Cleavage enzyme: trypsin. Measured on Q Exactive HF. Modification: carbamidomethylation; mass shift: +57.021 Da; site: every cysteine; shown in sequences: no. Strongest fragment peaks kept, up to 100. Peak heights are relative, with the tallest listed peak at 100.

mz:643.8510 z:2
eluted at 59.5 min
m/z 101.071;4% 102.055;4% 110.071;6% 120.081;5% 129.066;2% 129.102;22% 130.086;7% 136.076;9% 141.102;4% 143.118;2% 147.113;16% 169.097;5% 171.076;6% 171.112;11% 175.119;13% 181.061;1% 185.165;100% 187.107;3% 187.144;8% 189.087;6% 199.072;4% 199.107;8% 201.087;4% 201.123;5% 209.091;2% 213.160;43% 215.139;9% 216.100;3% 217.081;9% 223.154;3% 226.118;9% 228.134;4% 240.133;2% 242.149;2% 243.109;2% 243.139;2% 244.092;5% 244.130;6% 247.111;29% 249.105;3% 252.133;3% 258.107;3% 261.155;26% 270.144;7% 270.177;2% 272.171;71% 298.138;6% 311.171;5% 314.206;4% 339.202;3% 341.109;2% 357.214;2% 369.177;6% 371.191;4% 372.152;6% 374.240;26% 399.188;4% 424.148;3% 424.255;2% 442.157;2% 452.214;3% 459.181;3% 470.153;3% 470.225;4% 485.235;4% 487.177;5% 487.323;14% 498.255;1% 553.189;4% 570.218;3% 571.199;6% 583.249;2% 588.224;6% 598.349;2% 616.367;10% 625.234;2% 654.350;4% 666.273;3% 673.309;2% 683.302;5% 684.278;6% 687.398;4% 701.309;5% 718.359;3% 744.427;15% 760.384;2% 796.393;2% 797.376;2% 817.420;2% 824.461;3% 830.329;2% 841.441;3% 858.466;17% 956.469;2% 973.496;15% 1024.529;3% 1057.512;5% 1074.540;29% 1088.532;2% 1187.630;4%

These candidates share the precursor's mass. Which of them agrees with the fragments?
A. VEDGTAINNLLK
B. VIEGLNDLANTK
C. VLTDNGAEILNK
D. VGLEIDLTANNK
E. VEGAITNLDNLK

The peptide is VLTDNGAEILNK (C).

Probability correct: 99%
Fragment ions: 101.07 = int GA-CO, 102.06 = imm E, 129.07 = int GA, 129.10 = y1-H2O, 130.09 = y1-NH3, 147.11 = y1, 185.17 = a2, 187.14 = int LT-CO, 189.09 = int TD-CO, 199.07 = int TD-H2O, 201.09 = int AE, 213.16 = b2, 215.14 = int LT, 217.08 = int TD, 228.13 = int LN, 243.11 = int NGA, 243.14 = int EI, 244.13 = y2-NH3, 258.11 = int GAE, 261.16 = y2, 314.21 = b3, 357.21 = y3-NH3, 371.19 = int GAEI, 372.15 = int NGAE, 374.24 = y3, 487.32 = y4, 598.35 = y5-H2O, 616.37 = y5, 687.40 = y6, 744.43 = y7, 841.44 = y8-NH3, 858.47 = y8, 956.47 = y9-NH3, 973.50 = y9, 1057.51 = y10-NH3, 1074.54 = y10, 1187.63 = y11
Probably mixed in: TPAEAVAM[+15.9949]IDPR, charge 2, m/z 643.83; its peaks: 175.12 = y1, 199.11 = b2, 270.14 = b3, 272.17 = y2, 399.19 = b4, 470.23 = b5, 718.36 = y6, 817.42 = y7, 1088.53 = y10